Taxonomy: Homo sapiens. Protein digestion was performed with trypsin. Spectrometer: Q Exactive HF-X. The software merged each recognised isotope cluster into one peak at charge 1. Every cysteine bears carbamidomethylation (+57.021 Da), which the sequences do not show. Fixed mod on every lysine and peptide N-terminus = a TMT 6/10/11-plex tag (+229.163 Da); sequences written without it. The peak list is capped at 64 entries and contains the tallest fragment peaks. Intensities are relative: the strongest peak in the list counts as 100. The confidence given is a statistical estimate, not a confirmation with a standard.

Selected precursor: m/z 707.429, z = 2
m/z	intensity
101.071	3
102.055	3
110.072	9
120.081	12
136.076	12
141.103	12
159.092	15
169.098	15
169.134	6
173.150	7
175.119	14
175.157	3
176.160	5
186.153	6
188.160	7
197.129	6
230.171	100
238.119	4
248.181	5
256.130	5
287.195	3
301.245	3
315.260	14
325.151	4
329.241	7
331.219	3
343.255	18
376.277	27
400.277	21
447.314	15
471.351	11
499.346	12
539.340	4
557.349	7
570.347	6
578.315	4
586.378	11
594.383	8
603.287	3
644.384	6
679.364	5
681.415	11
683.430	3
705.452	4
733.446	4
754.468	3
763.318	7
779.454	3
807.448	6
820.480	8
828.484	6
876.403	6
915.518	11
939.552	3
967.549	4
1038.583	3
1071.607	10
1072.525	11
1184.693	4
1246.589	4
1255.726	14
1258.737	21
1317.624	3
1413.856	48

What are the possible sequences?
LGVSFSFAK - 0.99

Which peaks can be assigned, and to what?
230.171 [tag ion]; 1413.856 [parent]; 376.277 [y_1]; 400.277 [b_2]; 343.255 [b_1]; 447.314 [y_2]; 315.260 [a_1]; 499.346 [b_3]; 120.081 [immonium F]; 471.351 [a_3]; 915.518 [y_6]; 681.415 [y_4]; 586.378 [b_4]; 1071.607 [y_8]; 820.480 [b_6]; 594.383 [y_3]; 828.484 [y_5]; 967.549 [b_7]; 705.452 [a_5]; 733.446 [b_5]; 1038.583 [b_8]; 939.552 [a_7]

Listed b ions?
b1, b2, b3, b4, b5, b6, b7 and b8.

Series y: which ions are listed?
y1, y2, y3, y4, y5, y6 and y8.

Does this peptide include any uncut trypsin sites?
No site was missed.